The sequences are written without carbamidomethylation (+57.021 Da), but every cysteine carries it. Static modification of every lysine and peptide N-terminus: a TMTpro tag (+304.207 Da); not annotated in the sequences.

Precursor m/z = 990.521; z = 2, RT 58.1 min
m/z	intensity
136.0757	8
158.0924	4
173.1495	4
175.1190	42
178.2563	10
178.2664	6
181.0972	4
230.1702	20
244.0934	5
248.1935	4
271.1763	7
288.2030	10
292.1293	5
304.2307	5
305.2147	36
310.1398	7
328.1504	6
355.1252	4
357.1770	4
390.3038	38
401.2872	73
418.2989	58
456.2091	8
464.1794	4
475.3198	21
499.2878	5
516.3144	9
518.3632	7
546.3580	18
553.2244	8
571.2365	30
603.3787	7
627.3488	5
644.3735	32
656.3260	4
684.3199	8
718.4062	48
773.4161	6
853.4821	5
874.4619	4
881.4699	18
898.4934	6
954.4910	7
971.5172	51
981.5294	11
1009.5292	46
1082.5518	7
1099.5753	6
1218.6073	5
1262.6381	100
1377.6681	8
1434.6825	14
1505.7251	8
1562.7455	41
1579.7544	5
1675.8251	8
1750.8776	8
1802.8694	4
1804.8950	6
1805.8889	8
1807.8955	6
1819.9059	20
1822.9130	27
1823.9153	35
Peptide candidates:
* IGAGDYQPTEQDILR | 99%
Molecular formula: C80[13C]7H139N21[15N]2O29 | Monoisotopic mass: 1979.0285 Da | Intensity explained: 81% | Cleavages seen: 14 of 14 | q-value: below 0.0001 | Protein: Guanine nucleotide-binding protein G(o) subunit alpha (Gnao1, P18872) | Location: 163-177 | Stretches of unproven order: none
Peaks accounted for: 1262.6381 (y10) | 401.2872 (y3) | 418.2989 (b1) | 971.5172 (y8) | 718.4062 (b5) | 1009.5292 (b7) | 175.1190 (y1) | 1562.7455 (y14) | 390.3038 (a1) | 305.2147 (intact tag) | 644.3735 (y5) | 571.2365 (int(PTEQD)) | 475.3198 (b2) | 546.3580 (b3) | 881.4699 (b6) | 1434.6825 (y12) | 981.5294 (a7) | 288.2030 (y2) | 516.3144 (y4) | 136.0757 (imm(Y)) | 684.3199 (int(PTEQDI)) | 1675.8251 (b13-NH3) | 456.2091 (int(QPTE)) | 1505.7251 (y13) | 1377.6681 (y11) | 1082.5518 (y9-NH3) | 603.3787 (b4) | 954.4910 (y8-NH3) | 271.1763 (y2-NH3) | 518.3632 (a3) | 310.1398 (int(PTE-H2O)) | 1099.5753 (y9) | 773.4161 (y6) | 328.1504 (int(PTE)) | 499.2878 (y4-NH3) | 292.1293 (int(YQ)) | 627.3488 (y5-NH3) | 1579.7544 (b12) | 244.0934 (int(QD)) | 464.1794 (int(GDYQ)) | 158.0924 (y1-NH3) | 874.4619 (y7) | 357.1770 (int(QDI))

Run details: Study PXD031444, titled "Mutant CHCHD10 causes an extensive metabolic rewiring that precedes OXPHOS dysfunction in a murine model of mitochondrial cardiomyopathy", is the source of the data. Sample source (organism): Mus musculus. The sample: material: heart. The proteins underwent trypsin digestion. Spectra were acquired by HCD fragmentation; the instrument was Orbitrap Fusion Lumos.